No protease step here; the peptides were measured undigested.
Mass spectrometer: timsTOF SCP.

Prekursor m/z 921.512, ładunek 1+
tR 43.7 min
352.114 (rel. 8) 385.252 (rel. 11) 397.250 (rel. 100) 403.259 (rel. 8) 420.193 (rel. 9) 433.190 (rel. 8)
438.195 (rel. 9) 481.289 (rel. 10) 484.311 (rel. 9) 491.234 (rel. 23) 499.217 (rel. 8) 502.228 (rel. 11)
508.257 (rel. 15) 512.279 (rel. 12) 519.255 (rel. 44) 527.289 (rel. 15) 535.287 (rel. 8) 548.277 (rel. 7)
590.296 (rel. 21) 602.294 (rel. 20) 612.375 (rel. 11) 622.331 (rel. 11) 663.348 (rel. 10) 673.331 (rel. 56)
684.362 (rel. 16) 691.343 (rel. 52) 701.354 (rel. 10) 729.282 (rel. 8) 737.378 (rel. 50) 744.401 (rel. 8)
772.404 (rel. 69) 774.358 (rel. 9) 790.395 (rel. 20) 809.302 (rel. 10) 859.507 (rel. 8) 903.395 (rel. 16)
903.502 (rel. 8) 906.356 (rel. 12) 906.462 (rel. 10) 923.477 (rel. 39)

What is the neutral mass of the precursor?
With 1.00728 as the proton mass, (m/z − 1.00728) × 1 = 920.505 Da.

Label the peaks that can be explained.
y(4) (403.259) | b(4) (420.193) | b(5) (519.255) | b(6) (590.296) | b(7) (691.343) | b(8) (790.395) | y(4)-H2O (385.252) | y(5)-H2O (484.311) | y(7)-H2O (612.375) | b(5)-NH3 (502.228) | b(7)-H2O (673.331) | b(8)-H2O (772.404) | a(7) (663.348) | precursor-H2O (903.502)

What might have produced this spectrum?
YQGAVATVI (confident, 98%)

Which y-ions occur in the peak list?
y4.